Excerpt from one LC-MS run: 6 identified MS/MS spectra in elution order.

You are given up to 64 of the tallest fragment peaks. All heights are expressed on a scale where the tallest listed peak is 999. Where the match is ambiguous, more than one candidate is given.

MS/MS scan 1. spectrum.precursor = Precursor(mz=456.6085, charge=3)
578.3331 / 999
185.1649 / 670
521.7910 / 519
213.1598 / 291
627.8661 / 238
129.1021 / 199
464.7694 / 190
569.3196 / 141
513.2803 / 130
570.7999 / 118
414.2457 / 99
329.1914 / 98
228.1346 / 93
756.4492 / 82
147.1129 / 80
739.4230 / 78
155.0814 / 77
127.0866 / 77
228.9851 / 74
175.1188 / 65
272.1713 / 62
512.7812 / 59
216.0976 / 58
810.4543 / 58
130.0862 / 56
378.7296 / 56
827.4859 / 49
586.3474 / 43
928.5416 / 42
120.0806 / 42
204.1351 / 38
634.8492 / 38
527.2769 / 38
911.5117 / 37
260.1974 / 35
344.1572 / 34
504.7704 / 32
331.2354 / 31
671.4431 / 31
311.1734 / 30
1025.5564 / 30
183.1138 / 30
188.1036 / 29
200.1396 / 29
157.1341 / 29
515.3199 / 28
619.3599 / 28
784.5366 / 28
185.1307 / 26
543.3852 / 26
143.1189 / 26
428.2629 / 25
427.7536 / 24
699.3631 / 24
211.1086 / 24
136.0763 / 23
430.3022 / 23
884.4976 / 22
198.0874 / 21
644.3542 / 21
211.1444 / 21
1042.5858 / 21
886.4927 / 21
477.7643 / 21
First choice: IVINTAGIGTRPR (99%)
Formula: C59H106N20O17 | Mass error: -0.6 ppm | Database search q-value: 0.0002 | Measured neutral mass: 1366.804 Da | Order not shown by the fragments: G7-I8, G9-R11
Matched peaks:
578.3331 → y11++
185.1649 → a2
521.7910 → y10++
213.1598 → b2
627.8661 → y12++
464.7694 → y9++
569.3196 → y5-NH3
513.2803 → y10-NH3++
414.2457 → y8++
228.1346 → int(IN)
756.4492 → y7
739.4230 → y7-NH3
175.1188 → y1
272.1713 → y2
512.7812 → y10-H2O++
216.0976 → int(NT)
810.4543 → y8-NH3
378.7296 → y7++
827.4859 → y8
586.3474 → y5
928.5416 → y9
911.5117 → y9-NH3
344.1572 → int(NTAG)
1025.5564 → y10-NH3
188.1036 → int(NT-CO)
200.1396 → int(IN-CO)
619.3599 → y12-NH3++
428.2629 → int(IGTR)
198.0874 → int(NT-H2O)
1042.5858 → y10

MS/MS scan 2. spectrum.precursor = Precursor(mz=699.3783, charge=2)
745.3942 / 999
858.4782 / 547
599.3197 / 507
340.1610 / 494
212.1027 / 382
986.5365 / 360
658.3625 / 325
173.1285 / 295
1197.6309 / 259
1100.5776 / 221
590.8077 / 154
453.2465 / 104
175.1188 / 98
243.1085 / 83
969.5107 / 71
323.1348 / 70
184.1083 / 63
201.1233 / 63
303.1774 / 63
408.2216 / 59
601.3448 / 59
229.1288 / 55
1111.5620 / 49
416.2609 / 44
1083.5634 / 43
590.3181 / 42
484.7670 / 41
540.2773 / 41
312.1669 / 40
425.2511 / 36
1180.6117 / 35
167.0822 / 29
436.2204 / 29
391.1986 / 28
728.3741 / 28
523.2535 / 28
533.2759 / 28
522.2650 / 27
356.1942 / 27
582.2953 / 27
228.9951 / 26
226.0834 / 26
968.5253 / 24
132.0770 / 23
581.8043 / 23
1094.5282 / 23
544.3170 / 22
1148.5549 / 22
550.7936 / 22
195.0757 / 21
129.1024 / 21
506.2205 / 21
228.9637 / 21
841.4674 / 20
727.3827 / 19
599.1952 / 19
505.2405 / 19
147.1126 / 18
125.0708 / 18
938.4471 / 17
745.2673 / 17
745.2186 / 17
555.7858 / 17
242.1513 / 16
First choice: SLPNQLSGGQLQR (99%)
Formula: C58H100N20O20 | Mass error: -0.2 ppm | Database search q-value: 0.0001 | Measured neutral mass: 1396.742 Da | Order not shown by the fragments: S1-L2
Matched peaks:
745.3942 → y7
858.4782 → y8
599.3197 → y11++
340.1610 → int(PNQ)
212.1027 → int(PN)
986.5365 → y9
658.3625 → y6
173.1285 → a2
1197.6309 → y11
1100.5776 → y10
590.8077 → y11-NH3++
453.2465 → int(LPNQ)
175.1188 → y1
243.1085 → int(NQ)
969.5107 → y9-NH3
184.1083 → int(PN-CO)
201.1233 → b2
303.1774 → y2
601.3448 → y5
416.2609 → y3
590.3181 → y11-H2O++
484.7670 → y9-H2O++
540.2773 → b5
1180.6117 → y11-NH3
728.3741 → y7-NH3
523.2535 → b5-NH3
522.2650 → b5-H2O
356.1942 → int(NQL)
968.5253 → y9-H2O
544.3170 → y4
550.7936 → y10++
727.3827 → y7-H2O
242.1513 → int(QL)

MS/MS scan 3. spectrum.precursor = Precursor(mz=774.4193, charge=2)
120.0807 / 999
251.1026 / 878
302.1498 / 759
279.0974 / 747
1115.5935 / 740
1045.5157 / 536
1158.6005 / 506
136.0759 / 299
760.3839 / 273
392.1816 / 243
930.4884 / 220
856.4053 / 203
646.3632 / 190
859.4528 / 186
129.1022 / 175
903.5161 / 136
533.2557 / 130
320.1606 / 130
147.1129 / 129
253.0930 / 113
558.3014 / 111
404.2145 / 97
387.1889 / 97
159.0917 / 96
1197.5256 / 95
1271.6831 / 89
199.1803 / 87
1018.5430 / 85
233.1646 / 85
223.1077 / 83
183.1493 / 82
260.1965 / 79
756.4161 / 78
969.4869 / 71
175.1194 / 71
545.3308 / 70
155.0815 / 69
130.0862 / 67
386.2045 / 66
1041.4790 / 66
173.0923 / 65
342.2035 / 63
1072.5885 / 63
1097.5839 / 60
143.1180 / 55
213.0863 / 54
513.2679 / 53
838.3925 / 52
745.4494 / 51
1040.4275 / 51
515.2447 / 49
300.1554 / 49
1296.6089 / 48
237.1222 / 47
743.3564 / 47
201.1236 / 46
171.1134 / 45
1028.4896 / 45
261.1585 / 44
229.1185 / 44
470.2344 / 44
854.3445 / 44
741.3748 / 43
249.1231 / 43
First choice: ATFLPDGTVTGLDIK (99%)
Formula: C70H114N16O23 | Mass error: -0.1 ppm | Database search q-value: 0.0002 | Measured neutral mass: 1546.824 Da | Order not shown by the fragments: A1-T2, G7-T8, V9-T10, G11-D13
Matched peaks:
120.0807 → imm(F)
302.1498 → b3-H2O
1115.5935 → y11
129.1022 → y1-H2O
903.5161 → y9
320.1606 → b3
147.1129 → y1
558.3014 → y11++
387.1889 → int(TGLD)
1018.5430 → y10
260.1965 → y2
545.3308 → y5
155.0815 → b2-H2O
130.0862 → y1-NH3
173.0923 → b2
342.2035 → int(LDI)
1097.5839 → y11-H2O
745.4494 → y7
Apparently also in the isolation window: DYILDAVNLEQEK (2+, m/z 775.39): b2 279.0974, b3 392.1816, y3 404.2145, y4 533.2557, y6 760.3839, y7 859.4528, y8 930.4884, y9 1045.5157, y10 1158.6005, y11 1271.6831

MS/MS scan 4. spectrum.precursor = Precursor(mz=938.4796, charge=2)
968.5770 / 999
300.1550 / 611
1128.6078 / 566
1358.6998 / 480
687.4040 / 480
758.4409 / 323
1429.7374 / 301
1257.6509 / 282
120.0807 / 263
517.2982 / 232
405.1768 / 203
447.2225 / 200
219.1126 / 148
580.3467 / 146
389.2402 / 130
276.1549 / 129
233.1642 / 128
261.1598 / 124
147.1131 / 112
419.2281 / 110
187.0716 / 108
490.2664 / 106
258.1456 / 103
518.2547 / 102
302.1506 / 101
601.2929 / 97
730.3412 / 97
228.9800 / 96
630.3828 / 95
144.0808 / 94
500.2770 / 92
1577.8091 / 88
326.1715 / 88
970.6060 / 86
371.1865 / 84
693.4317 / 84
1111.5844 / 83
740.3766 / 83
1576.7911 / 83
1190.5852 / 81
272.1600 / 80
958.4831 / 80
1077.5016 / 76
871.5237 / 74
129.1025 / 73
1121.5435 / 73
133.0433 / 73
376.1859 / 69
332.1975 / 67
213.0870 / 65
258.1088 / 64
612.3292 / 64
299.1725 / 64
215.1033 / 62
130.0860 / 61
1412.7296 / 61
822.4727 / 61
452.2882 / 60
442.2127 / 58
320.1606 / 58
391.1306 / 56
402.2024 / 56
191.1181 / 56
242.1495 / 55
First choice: ADIFATEC(+57.02)PLAGLQIEK (99%)
Formula: C83H134N20O27S | Mass error: -0.1 ppm | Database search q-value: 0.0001 | Measured neutral mass: 1874.945 Da | Order not shown by the fragments: A1-D2
Matched peaks:
968.5770 → y9
300.1550 → b3
1128.6078 → y10
1358.6998 → y12
687.4040 → y6
758.4409 → y7
1429.7374 → y13
1257.6509 → y11
120.0807 → imm(F)
517.2982 → y4
447.2225 → b4
219.1126 → int(FA)
580.3467 → int(PLAGLQ)
389.2402 → y3
276.1549 → y2
233.1642 → int(IF-CO)
261.1598 → int(IF)
147.1131 → y1
419.2281 → a4
187.0716 → b2
258.1456 → y2-H2O
302.1506 → int(FAT-H2O)
601.2929 → b6-H2O
730.3412 → b7-H2O
630.3828 → y5
500.2770 → y4-NH3
1111.5844 → y10-NH3
1576.7911 → y14
272.1600 → a3
871.5237 → y8
129.1025 → y1-H2O
133.0433 → imm(C(cam))
376.1859 → int(DIF)
332.1975 → int(IFA)
299.1725 → int(GLQ)
130.0860 → y1-NH3
452.2882 → int(PLAGL)
442.2127 → int(C(+57.02)PLA)
320.1606 → int(FAT)
391.1306 → int(TEC(+57.02))
191.1181 → int(FA-CO)
242.1495 → int(LQ)

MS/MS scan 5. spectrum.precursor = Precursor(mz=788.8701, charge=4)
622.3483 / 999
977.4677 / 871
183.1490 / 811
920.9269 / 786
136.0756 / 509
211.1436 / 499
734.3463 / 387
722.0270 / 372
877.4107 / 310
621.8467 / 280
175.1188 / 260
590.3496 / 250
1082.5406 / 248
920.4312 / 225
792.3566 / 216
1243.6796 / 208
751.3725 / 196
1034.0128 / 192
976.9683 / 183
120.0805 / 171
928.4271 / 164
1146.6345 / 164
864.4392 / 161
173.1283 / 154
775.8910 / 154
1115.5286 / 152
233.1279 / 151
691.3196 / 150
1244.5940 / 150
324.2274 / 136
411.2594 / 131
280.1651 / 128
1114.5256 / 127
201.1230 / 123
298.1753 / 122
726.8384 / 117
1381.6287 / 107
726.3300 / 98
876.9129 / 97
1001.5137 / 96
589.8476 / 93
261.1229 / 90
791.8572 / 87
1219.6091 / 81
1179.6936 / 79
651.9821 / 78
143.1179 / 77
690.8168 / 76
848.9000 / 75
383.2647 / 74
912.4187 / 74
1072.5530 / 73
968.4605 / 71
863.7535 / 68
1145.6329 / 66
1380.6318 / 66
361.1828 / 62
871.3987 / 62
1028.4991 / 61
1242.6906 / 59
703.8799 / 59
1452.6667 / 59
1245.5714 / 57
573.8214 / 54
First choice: DGMPYPLHGEAFTGEPAYFAHIYEAVNR (90%)
Formula: C145H202N36O42S | Mass error: +0.5 ppm | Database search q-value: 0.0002 | Measured neutral mass: 3151.451 Da | Order not shown by the fragments: D1-Y5, P6-E10, A11-E15, P16-F19, H21-I22, Y23-N27
Matched peaks:
136.0756 → imm(Y)
734.3463 → y6-NH3
175.1188 → y1
751.3725 → y6
120.0805 → imm(F)
775.8910 → y13++
1001.5137 → y8
1072.5530 → y9
863.7535 → y23+++
1028.4991 → y18++

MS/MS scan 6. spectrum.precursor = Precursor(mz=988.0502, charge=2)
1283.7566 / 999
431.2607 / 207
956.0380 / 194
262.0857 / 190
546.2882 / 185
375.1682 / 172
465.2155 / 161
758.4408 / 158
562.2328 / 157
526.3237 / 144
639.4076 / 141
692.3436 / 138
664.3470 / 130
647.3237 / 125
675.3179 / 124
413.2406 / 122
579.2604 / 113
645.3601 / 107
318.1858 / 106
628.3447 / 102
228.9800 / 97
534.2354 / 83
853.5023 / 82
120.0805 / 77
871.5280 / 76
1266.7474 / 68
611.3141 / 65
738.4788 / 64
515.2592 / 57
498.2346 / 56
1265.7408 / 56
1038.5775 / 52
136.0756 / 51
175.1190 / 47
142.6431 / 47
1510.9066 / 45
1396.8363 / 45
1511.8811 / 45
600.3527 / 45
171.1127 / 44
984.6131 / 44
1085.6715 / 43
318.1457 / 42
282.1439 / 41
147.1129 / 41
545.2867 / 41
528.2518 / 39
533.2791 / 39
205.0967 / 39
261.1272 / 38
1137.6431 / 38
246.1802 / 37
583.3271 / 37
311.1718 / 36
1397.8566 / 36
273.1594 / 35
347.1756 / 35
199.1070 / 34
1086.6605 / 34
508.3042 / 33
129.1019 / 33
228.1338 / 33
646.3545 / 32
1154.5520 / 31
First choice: FGIM(+15.99)NIPTTLILVDGQVK (99%)
Formula: C90H151N21O26S | Mass error: -0.1 ppm | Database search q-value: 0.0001 | Measured neutral mass: 1974.086 Da | Order not shown by the fragments: F1-G2, P7-T8, G15-Q16
Matched peaks:
1283.7566 → y12
431.2607 → y4
262.0857 → int(M(+15.99)N)
546.2882 → y5
375.1682 → int(IM(+15.99)N)
465.2155 → b4
758.4408 → y7
562.2328 → b5-NH3
526.3237 → int(PTTLI)
639.4076 → int(PTTLIL)
692.3436 → b6
664.3470 → a6
675.3179 → b6-NH3
413.2406 → int(IPTT)
579.2604 → b5
645.3601 → y6
318.1858 → b3
628.3447 → b6-CH4SO
853.5023 → y8-H2O
120.0805 → imm(F)
871.5280 → y8
1266.7474 → y12-NH3
515.2592 → b5-CH4SO
1265.7408 → y12-H2O
1510.9066 → y14
1396.8363 → y13
171.1127 → int(GI)
984.6131 → y9
1085.6715 → y10
318.1457 → int(GIM(+15.99))
147.1129 → y1
205.0967 → b2
261.1272 → int(IM(+15.99))
246.1802 → y2
199.1070 → int(PT)
129.1019 → y1-H2O
228.1338 → int(NI)

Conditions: Proteolysis: trypsin. Instrument used: Orbitrap Exploris 480. Fragmentation used: HCD.